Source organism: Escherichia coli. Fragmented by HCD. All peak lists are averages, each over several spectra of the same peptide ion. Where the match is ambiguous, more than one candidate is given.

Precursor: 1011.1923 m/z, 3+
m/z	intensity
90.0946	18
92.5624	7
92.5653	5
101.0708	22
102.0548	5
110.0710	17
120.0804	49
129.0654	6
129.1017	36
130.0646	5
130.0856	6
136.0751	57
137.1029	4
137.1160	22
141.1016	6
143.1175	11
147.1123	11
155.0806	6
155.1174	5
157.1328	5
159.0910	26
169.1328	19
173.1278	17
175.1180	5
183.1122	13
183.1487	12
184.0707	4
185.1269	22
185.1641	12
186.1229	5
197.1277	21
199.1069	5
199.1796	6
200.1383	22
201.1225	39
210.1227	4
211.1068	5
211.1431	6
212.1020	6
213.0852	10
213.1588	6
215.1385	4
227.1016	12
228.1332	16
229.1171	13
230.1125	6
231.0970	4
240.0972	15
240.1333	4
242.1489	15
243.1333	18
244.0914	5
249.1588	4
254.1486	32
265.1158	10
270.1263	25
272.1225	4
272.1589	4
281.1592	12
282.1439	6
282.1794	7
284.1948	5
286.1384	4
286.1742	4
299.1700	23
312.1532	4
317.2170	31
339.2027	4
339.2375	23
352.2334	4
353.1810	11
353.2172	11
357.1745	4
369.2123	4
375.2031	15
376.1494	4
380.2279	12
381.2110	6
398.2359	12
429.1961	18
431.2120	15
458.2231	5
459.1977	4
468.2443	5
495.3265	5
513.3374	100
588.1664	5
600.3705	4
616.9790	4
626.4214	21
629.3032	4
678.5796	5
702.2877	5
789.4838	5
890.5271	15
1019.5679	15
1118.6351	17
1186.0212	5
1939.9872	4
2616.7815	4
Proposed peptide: QVAVSGWQEN[Deamidated]SGVSLEQLVETYLPVGLK, 90%
Mods: deamidation on N10
Theoretical neutral mass: 3030.5550 Da
Explained intensity: 43%
Source protein: 1-(5-phosphoribosyl)-5-[(5-phosphoribosylamino)methylideneamino] imidazole-4-carboxamide isomerase (hisA, P10371)
Protein's organism: Escherichia coli
Residues the ladder does not order: Q1-V2, S5-L18, P24-V25, G26-L27
Identified fragments: 147.11: y1, 317.22: y3, 513.34: y5, 626.42: y6, 789.48: y7, 890.53: y8, 1019.57: y9, 1118.64: y10, 228.13: b2, 299.17: b3, 398.24: b4, 129.10: y1-H2O, 130.09: y1-NH3, 210.12: b2-H2O, 211.11: b2-NH3, 281.16: b3-H2O, 282.14: b3-NH3, 380.23: b4-H2O, 381.21: b4-NH3, 468.24: b5-NH3, 101.07: a1, 200.14: a2, 254.15: internal PVG, 458.22: internal SLEQ, 459.20: internal SGWQ, 102.05: Imm-E, 136.08: Imm-Y, 159.09: Imm-W